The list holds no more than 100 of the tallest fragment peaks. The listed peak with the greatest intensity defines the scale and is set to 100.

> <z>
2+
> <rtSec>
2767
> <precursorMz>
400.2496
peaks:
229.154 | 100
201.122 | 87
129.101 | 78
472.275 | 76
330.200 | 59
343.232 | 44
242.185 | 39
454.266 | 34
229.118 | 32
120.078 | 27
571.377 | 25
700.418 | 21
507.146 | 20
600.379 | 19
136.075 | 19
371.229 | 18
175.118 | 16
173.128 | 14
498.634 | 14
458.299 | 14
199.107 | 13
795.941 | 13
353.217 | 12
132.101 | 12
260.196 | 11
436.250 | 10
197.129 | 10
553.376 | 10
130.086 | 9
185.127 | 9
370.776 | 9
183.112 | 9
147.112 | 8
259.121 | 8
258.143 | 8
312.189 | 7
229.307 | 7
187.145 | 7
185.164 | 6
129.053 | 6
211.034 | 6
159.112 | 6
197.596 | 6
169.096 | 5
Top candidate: VELKTPL
P(correct): 0.65
Other contenders: VELTPLK (0.35)
Matched peaks for the leading candidate:
* 229.154 = y2
* 201.122 = a2
* 472.275 = ELKT internal
* 330.200 = y3
* 343.232 = LKT internal
* 229.118 = b2
* 571.377 = y5
* 700.418 = y6
* 371.229 = ELK internal
* 458.299 = y4
* 353.217 = ELK-H2O internal
* 132.101 = y1
* 312.189 = y3-H2O

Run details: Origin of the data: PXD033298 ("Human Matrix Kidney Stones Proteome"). The sample was prepared from Homo sapiens. Proteomic characterisation of human kidney matrix stones to describe their protein composition. Three stones from patients with nephrolithiasis were each analysed in up to three technical replicate LC-MS/MS runs, without a comparison group. The sample: material: kidney matrix stone; clinical group: nephrolithiasis; extract: guanidine HCl/EDTA protein extract, tryptic digest. The peptides result from digestion with trypsin. The mass spectrometer used for acquisition was Orbitrap Fusion.